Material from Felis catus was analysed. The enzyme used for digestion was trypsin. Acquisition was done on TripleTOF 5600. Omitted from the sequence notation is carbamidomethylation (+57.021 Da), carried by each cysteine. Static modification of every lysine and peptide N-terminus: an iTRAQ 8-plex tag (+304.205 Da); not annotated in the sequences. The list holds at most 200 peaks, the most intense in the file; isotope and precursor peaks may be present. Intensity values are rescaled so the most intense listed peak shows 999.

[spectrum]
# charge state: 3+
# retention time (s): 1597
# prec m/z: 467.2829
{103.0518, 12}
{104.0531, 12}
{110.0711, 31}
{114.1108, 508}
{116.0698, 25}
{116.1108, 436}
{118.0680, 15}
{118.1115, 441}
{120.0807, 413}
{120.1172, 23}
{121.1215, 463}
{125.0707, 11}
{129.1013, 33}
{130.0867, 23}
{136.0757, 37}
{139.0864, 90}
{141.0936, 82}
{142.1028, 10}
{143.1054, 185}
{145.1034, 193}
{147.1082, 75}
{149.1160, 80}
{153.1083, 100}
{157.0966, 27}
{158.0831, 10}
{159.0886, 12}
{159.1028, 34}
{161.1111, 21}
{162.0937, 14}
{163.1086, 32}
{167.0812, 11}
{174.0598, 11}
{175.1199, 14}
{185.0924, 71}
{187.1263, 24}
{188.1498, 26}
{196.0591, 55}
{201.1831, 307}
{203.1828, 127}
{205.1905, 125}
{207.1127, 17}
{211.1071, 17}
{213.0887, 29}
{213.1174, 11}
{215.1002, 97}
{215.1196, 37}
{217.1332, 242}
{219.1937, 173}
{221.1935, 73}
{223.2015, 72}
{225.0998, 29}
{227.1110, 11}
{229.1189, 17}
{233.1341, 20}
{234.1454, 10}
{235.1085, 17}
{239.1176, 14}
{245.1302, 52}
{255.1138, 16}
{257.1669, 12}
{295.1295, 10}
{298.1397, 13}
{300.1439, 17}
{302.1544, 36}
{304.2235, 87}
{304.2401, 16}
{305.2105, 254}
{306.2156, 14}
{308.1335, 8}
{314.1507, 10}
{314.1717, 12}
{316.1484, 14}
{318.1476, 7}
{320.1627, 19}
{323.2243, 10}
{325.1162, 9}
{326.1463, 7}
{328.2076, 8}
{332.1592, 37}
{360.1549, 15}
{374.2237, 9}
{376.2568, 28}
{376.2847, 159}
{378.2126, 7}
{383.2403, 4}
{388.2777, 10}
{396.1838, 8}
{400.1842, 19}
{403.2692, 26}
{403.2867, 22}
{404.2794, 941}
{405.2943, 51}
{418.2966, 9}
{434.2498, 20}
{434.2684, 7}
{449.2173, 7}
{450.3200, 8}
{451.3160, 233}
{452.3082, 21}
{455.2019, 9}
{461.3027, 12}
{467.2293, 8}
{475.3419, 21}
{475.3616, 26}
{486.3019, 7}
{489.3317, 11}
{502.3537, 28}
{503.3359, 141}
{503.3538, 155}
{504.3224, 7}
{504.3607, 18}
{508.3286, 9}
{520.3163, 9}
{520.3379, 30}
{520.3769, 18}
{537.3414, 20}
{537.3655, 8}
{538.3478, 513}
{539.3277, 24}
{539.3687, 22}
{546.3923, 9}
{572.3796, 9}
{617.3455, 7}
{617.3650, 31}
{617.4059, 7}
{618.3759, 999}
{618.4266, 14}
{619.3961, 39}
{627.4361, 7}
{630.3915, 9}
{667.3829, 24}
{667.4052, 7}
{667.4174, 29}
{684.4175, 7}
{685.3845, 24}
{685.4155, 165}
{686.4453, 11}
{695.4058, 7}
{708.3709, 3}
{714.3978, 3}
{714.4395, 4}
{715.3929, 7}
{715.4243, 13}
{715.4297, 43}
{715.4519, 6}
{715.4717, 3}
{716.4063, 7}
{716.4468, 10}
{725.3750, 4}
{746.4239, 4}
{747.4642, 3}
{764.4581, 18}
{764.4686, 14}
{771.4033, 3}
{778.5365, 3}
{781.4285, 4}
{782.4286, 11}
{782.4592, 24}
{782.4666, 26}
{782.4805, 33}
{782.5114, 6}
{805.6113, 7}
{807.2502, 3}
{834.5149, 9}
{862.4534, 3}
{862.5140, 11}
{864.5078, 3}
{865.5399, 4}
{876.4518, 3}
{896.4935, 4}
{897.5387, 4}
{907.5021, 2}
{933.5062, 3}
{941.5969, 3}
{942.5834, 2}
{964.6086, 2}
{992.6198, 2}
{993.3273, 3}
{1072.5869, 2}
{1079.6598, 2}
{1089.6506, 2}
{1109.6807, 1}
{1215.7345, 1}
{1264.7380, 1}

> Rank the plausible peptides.
* VVDPFSK, firm, 99%

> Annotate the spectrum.
114.1108: tag reporter, 116.1108: tag reporter, 118.1115: tag reporter, 120.1172: tag reporter, 121.1215: tag reporter, 207.1127: FS-CO internal, 215.1002: VD internal, 235.1085: FS internal, 305.2105: cleaved tag, 306.2156: cleaved tag iso1, 314.1507: PFS-H2O internal, 332.1592: PFS internal, 360.1549: DPF internal, 376.2847: a1, 404.2794: b1, 451.3160: y1, 520.3379: y2-H2O, 538.3478: y2, 618.3759: b3, 667.4052: y3-H2O, 685.4155: y3, 715.4297: b4, 764.4581: y4-H2O, 782.4666: y4

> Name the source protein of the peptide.
Small ribosomal subunit protein eS1 (RPS3A, P61246), residues 17 to 23 (not unique: other genes encoding it, 1).